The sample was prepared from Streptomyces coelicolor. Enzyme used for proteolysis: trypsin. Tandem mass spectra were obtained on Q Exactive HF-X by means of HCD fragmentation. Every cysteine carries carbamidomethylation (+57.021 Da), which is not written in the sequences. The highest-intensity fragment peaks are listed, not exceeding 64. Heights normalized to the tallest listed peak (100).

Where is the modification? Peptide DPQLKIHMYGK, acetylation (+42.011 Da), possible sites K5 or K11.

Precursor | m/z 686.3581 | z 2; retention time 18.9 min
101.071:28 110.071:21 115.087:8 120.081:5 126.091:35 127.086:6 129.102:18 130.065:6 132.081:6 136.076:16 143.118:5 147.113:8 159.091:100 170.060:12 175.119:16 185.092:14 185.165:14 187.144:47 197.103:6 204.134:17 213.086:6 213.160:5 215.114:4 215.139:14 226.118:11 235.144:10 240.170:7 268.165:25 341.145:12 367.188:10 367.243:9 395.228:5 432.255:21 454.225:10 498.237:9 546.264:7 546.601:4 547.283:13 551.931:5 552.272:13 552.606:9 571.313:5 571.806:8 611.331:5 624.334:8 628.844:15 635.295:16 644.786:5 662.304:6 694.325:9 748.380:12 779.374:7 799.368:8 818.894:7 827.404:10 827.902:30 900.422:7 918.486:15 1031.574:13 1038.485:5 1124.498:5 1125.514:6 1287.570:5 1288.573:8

The residue carrying it is K5: DPQLK(ac)IHMYGK. K5 accounts for y2 at 204.134, y5 at 635.295 and y6 at 748.380, which K11 cannot do.

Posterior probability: 0.99
Identified fragments: 147.113 -> y1 +K | 204.134 -> y2 +G | 498.237 -> y4 +MY | 635.295 -> y5 +H | 748.380 -> y6 +I | 918.486 -> y7 +K(ac) | 1031.574 -> y8 +L | 628.844 -> y10^2+ +PQ | 213.086 -> b2 +DP | 341.145 -> b3 +Q | 454.225 -> b4 +L | 624.334 -> b5 +K(ac) | 129.102 -> y1-H2O | 571.806 -> y9-NH3^2+ | 185.092 -> a2 | 101.071 -> immonium Q | 110.071 -> immonium H | 126.091 -> immonium K(ac)-NH3 | 136.076 -> immonium Y | 143.118 -> immonium K(ac)